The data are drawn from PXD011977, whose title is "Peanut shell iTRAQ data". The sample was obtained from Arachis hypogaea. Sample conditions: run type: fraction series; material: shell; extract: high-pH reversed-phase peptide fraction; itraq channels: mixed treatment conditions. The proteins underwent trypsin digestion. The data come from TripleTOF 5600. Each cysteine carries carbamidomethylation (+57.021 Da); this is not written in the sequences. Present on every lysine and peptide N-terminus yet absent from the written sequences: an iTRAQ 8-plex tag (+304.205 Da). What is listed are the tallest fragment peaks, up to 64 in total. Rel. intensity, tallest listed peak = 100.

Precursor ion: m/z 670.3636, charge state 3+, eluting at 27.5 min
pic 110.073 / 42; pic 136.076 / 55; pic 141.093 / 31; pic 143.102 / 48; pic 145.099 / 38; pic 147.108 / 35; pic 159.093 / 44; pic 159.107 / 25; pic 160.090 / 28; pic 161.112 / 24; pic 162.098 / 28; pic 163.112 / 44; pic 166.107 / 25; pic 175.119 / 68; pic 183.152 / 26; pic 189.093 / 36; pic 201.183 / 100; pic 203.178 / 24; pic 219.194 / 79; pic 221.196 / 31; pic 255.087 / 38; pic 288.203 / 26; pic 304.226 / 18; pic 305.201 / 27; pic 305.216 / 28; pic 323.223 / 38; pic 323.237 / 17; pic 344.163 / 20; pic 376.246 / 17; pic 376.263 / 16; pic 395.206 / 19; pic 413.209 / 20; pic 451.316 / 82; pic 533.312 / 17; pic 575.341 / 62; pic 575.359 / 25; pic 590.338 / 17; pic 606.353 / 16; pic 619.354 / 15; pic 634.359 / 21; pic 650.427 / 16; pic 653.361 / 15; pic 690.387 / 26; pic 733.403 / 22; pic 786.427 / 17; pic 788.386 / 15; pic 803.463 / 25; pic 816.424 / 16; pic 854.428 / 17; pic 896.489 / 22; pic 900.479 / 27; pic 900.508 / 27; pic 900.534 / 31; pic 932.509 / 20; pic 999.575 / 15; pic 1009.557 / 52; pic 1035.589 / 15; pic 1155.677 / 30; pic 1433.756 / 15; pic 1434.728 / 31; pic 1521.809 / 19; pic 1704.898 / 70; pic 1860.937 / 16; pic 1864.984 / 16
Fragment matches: 175.119 y1 +R, 575.359 y5, 690.387 y6 +N[Deamidated], 803.463 y7 +I, 900.508 y8 +P, 999.575 y9 +V, 1155.677 y10 +R, 376.246 b1 +A, 854.428 b5, 1434.728 b10, 1521.809 b11 +S, 786.427 y7-NH3, 634.359 b3-H2O
Ranking:
  AEFSDRVPIN[Deamidated]SIISR | good
PTMs: deamidation on N10 | Elemental formula: C81[13C]7H145N24[15N]O28 | Theoretical neutral mass: 2008.0896 Da | Mass error: -10.3 ppm | Explained intensity: 17% | Bonds covered: 9 of 14 | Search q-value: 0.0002